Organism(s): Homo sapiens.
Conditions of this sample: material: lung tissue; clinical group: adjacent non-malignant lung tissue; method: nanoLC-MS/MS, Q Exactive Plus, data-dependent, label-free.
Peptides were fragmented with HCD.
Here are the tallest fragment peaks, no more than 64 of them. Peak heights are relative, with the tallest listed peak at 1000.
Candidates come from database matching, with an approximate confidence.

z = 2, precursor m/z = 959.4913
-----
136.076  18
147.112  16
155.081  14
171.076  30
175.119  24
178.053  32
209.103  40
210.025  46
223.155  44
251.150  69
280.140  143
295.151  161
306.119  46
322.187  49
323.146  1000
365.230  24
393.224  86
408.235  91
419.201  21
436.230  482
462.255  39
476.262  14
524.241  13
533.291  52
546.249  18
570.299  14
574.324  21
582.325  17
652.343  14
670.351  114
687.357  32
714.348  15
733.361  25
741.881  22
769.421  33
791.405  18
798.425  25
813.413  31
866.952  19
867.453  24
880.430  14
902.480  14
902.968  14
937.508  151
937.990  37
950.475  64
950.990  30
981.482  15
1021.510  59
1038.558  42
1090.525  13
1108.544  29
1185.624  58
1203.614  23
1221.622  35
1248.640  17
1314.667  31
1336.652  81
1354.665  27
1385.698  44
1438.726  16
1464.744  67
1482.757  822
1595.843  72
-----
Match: (+43.01)-AAHLPAEFTPAVHASLDK (0.99)
Calculated mass: 1916.9745 Da
Error: -3.3 ppm
Intensity explained: 76%
Backbone bonds with an ion: 13 of 17
Protein match: Hemoglobin subunit alpha (HBA1, P69905)
Position in protein: 111-128
Taxon: Homo sapiens
Neutral mass: 1916.968 Da
Order taken from the database: P5-A6, P10-A11, S15-D17
Annotation:
-----
136.076  18 <?>
147.112  16 <y1>
155.081  14 <?>
171.076  30 <?>
175.119  24 <?>
178.053  32 <?>
209.103  40 <int AH>
210.025  46 <?>
223.155  44 <int HL-CO>
251.150  69 <int HL>
280.140  143 <?>
295.151  161 <a3>
306.119  46 <?>
322.187  49 <int AHL>
323.146  1000 <b3>
365.230  24 <?>
393.224  86 <?>
408.235  91 <a4>
419.201  21 <?>
436.230  482 <b4>
462.255  39 <y4>
476.262  14 <int PAVHA>
524.241  13 <?>
533.291  52 <?>
546.249  18 <?>
570.299  14 <?>
574.324  21 <?>
582.325  17 <?>
652.343  14 <y6-H2O>
670.351  114 <y6>
687.357  32 <?>
714.348  15 <?>
733.361  25 <b7>
741.881  22 <y14 2+>
769.421  33 <y7>
791.405  18 <?>
798.425  25 <y15 2+>
813.413  31 <?>
866.952  19 <y16 2+>
867.453  24 <y16 2+ isotope>
880.430  14 <b8>
902.480  14 <y17 2+>
902.968  14 <?>
937.508  151 <y9>
937.990  37 <?>
950.475  64 <?>
950.990  30 <?>
981.482  15 <b9>
1021.510  59 <?>
1038.558  42 <y10>
1090.525  13 <?>
1108.544  29 <?>
1185.624  58 <y11>
1203.614  23 <?>
1221.622  35 <?>
1248.640  17 <b12>
1314.667  31 <y12>
1336.652  81 <?>
1354.665  27 <?>
1385.698  44 <b13>
1438.726  16 <b14-H2O>
1464.744  67 <y14-H2O>
1482.757  822 <y14>
1595.843  72 <y15>
-----